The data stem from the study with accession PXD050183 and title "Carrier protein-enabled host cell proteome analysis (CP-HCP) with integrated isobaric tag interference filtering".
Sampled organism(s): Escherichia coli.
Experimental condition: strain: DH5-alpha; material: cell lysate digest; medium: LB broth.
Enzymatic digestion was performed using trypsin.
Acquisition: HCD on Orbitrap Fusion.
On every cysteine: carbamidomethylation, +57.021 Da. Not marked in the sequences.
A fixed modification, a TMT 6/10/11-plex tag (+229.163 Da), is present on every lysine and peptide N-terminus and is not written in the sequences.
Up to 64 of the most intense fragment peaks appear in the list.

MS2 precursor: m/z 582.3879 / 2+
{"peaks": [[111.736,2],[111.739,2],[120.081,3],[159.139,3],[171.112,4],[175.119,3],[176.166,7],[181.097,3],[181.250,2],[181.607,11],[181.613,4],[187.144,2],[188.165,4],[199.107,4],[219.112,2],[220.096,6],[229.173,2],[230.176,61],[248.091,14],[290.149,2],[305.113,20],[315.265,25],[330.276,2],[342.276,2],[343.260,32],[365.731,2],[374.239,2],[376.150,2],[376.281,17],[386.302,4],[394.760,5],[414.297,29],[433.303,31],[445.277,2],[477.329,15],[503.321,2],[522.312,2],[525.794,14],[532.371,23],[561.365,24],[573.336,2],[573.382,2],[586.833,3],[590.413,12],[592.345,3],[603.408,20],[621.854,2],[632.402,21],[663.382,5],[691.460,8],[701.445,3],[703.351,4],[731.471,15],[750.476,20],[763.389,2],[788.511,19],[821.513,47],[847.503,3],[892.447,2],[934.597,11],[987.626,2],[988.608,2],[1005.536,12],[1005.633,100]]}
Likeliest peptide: IAFAVGK (0.99)
PTMs: only the fixed ones
Formula: C50[13C]8H96N10[15N]2O12
Mass error: +11.4 ppm
Explained intensity: 44%
Backbone bonds with an ion: 6 of 6
Source protein: NAD-dependent malic enzyme (maeA, Q8XAS9)
Protein's organism: Escherichia coli
Peptide ends: one end was not made by the enzyme
Residues whose order the peaks leave open: none
Ion assignments: 120.081 = imm F, 315.265 = a1, 343.260 = b1, 376.281 = y1, 386.302 = a2, 414.297 = b2, 433.303 = y2, 532.371 = y3, 561.365 = b3, 573.382 = p-H2O++, 603.408 = y4, 632.402 = b4, 731.471 = b5, 750.476 = y5, 821.513 = y6